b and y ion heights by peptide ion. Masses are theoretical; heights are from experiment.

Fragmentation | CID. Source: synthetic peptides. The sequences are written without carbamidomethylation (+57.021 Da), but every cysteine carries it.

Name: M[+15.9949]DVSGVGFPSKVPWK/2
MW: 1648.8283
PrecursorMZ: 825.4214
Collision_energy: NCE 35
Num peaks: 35
263.0696 7 b2
333.1921 1 y2
362.1380 19 b3
421.2502 2 y7++
430.2449 7 y3
449.1701 4 b4
494.7844 2 y8++
506.1915 7 b5
523.2951 5 y9++
529.3133 4 y4
561.2684 2 b11++
572.8293 3 y10++
601.3400 4 y11++
605.2599 13 b6
610.8026 2 b12++
644.8561 14 y12++
657.4083 8 y5
659.3290 3 b13++
662.2814 7 b7
694.3903 100 y13++
744.4403 8 y6
751.9037 8 y14++
809.3498 19 b8
841.4930 97 y7
906.4026 2 b9
988.5615 20 y8
993.4346 6 b10
1045.5829 99 y9
1121.5295 3 b11
1144.6514 14 y10
1201.6729 22 y11
1288.7048 39 y12
1387.7732 4 y13
1502.8002 2 y14
1503.7301 3 b14

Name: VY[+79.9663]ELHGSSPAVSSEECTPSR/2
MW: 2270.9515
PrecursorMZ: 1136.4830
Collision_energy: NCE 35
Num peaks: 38
359.2037 8 y3
460.2514 5 y4
472.1479 13 b3
585.2320 13 b4
610.7710 1 b11++
620.2820 17 y5
703.8145 1 y13++
722.2909 50 b5
749.3246 23 y6
775.8412 2 y15++
779.3124 21 b6
826.8456 3 b15++
844.3707 24 y16++
866.3444 12 b7
878.3672 9 y7
900.9127 10 y17++
906.8610 2 b16++
953.3765 11 b8
957.3848 2 b17++
965.3993 29 y8
1050.4292 5 b9
1052.4313 92 y9
1121.4663 11 b10
1151.4998 17 y10
1220.5348 46 b11
1222.5369 13 y11
1307.5668 2 b12
1319.5896 93 y12
1394.5988 3 b13
1406.6216 39 y13
1493.6537 17 y14
1523.6414 11 b14
1550.6752 100 y15
1652.6840 11 b15
1687.7340 12 y16
1800.8181 3 y17
1812.7146 6 b16
1913.7623 4 b17

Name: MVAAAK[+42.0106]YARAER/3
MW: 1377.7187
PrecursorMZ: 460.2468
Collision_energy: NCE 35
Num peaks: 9
231.1162 9 b2
302.1533 2 b3
383.2037 1 y6++
444.2275 2 b5
468.2565 2 y7++
503.7751 6 y8++
539.2936 9 y9++
574.8122 100 y10++
624.3464 14 y11++

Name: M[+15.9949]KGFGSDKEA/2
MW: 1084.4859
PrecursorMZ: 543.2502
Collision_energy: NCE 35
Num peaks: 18
219.0975 2 y2
276.1376 12 b2
333.1591 4 b3
347.1925 15 y3
370.1576 2 b7++
434.2051 4 b8++
462.2195 5 y4
469.7325 3 y9++
480.2275 14 b4
498.7264 100 b9++
537.2490 1 b5
606.2729 10 y6
624.2810 3 b6
739.3079 31 b7
753.3414 6 y7
810.3629 34 y8
867.4029 23 b8
938.4578 2 y9

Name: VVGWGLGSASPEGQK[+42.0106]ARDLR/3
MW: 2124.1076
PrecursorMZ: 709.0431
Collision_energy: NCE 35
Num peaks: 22
256.1656 1 b3
288.2030 6 y2
442.2449 7 b4
493.2805 1 y8++
499.2664 2 b5
606.3282 6 y10++
612.3504 12 b6
649.8442 13 y11++
669.3719 2 b7
685.3628 13 y12++
728.8788 14 y13++
748.3806 2 b15++
756.4039 2 b8
757.3895 56 y14++
813.9315 21 y15++
827.4410 3 b9
842.4423 66 y16++
914.4730 1 b10
919.4632 15 b18++
935.4819 13 y17++
963.9927 100 y18++
1013.5269 2 y19++

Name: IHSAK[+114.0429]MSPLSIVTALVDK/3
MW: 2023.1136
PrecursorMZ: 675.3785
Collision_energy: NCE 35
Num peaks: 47
205.1133 1 b4++
251.1503 20 b2
262.1397 10 y2
323.6921 4 y6++
326.1823 2 b5++
338.1823 4 b3
361.2082 8 y3
373.2263 6 y7++
391.7025 5 b6++
409.2194 5 b4
429.7684 5 y8++
435.2185 16 b7++
473.2844 7 y9++
474.2922 23 y4
483.7449 10 b8++
529.8264 6 y10++
540.2869 63 b9++
545.3293 35 y5
578.3528 64 y11++
583.8030 25 b10++
621.8688 20 y12++
640.3450 60 b11++
646.3770 81 y6
651.3573 14 b5
687.3891 2 y13++
689.8792 27 b12++
740.4030 29 b13++
745.4454 100 y7
775.9216 17 b14++
782.3978 18 b6
808.4580 19 y14++
832.4636 24 b15++
843.9766 11 y15++
858.5295 33 y8
869.4298 34 b7
881.9979 19 b16++
887.4926 74 y16++
939.5113 11 b17++
945.5615 67 y9
956.0220 17 y17++
966.4825 2 b8
1058.6456 8 y10
1079.5667 3 b9
1155.6984 21 y11
1166.5986 1 b10
1242.7303 5 y12
1373.7709 2 y13

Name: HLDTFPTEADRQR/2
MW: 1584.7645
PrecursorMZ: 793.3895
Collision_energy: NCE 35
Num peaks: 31
251.1503 10 b2
303.1775 9 y2
356.1767 1 b6++
366.1772 11 b3
387.6963 2 y6++
438.2201 1 y7++
459.2786 44 y3
467.2249 4 b4
486.7465 8 y8++
506.7404 2 b9++
560.2807 7 y9++
564.2538 3 b10++
574.3056 2 y4
610.8046 100 y10++
614.2933 16 b5
642.3044 2 b11++
645.3427 8 y5
668.3180 29 y11++
706.3337 3 b12++
711.3461 4 b6
724.8600 8 y12++
875.4330 2 y7
941.4363 9 b8
972.4857 10 y8
1012.4734 3 b9
1119.5542 2 y9
1127.5004 40 b10
1220.6018 8 y10
1283.6014 3 b11
1335.6288 3 y11
1411.6600 7 b12

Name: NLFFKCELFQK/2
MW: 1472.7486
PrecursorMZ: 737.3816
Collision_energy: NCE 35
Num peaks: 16
275.1714 10 y2
422.2398 47 y3
535.3239 32 y4
550.2839 14 y8++
600.2995 2 b9++
623.8181 4 y9++
650.3661 33 b5
664.3665 24 y5
680.3601 53 y10++
810.3967 10 b6
824.3971 100 y6
939.4393 23 b7
952.4921 1 y7
1052.5233 41 b8
1199.5918 24 b9
1327.6504 22 b10

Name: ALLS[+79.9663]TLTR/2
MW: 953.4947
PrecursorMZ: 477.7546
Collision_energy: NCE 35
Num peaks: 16
175.1190 20 y1
185.1284 43 b2
245.6528 2 y4++
276.1666 35 y2
298.2125 17 b3
329.1520 3 y5++
385.6940 100 y6++
389.2507 21 y3
442.2361 35 y7++
465.2109 11 b4
490.2984 13 y4
566.2585 5 b5
657.2968 49 y5
679.3426 5 b6
770.3808 85 y6
780.3903 5 b7

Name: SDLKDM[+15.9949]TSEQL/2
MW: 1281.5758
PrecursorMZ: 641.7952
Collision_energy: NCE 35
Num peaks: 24
203.0663 2 b2
260.1605 11 y2
316.1503 6 b3
353.6574 2 b6++
389.2031 5 y3
444.2453 9 b4
447.6973 2 b8++
476.2351 10 y4
484.2237 2 y8++
512.2186 17 b9++
540.7657 29 y9++
559.2722 17 b5
576.2479 100 b10++
577.2828 61 y5
598.2792 9 y10++
706.3076 19 b6
724.3182 5 y6
807.3553 23 b7
839.3452 23 y7
894.3873 22 b8
967.4401 14 y8
1023.4299 51 b9
1080.5242 4 y9
1151.4885 5 b10

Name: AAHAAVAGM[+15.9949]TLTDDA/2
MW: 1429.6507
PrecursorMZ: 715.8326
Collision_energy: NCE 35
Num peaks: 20
421.1565 4 y4
422.2146 3 b5
505.7580 2 b11++
521.2831 10 b6
534.2406 2 y5
556.2819 5 b12++
592.3202 7 b7
613.7953 6 b13++
635.2883 18 y6
644.7955 13 y13++
649.3416 3 b8
671.3088 100 b14++
680.3141 4 y14++
796.3770 5 b9
839.3452 3 y8
897.4247 3 b10
910.3823 8 y9
1009.4507 2 y10
1010.5088 10 b11
1111.5564 3 b12